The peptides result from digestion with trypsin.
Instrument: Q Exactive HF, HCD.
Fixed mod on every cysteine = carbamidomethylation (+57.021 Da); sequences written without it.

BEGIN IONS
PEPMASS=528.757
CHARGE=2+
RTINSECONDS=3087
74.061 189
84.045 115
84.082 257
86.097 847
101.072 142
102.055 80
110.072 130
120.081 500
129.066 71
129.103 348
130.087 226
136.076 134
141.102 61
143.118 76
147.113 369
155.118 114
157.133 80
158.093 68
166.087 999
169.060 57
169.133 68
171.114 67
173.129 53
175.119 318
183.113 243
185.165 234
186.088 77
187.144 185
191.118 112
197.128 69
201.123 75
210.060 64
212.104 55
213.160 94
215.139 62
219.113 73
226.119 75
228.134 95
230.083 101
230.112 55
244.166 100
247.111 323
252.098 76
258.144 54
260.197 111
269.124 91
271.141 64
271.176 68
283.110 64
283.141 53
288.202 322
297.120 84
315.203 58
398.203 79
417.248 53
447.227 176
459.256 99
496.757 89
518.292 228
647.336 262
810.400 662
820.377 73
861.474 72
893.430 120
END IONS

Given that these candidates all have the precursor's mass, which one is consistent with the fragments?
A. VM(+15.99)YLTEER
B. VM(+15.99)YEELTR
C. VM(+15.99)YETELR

Option C.

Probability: 99%
Annotated peaks: {"y1": 175.119, "y2": 288.202, "y3": 417.248, "y4": 518.292, "y5": 647.336, "y6": 810.400, "b2": 247.111, "y1-NH3": 158.093, "y2-NH3": 271.176, "b2-CH4SO": 183.113, "a2": 219.113, "p-CH4SO^2": 496.757, "immonium T": 74.061, "immonium E-H2O": 84.045, "immonium L/I": 86.097, "immonium E": 102.055, "immonium Y": 136.076}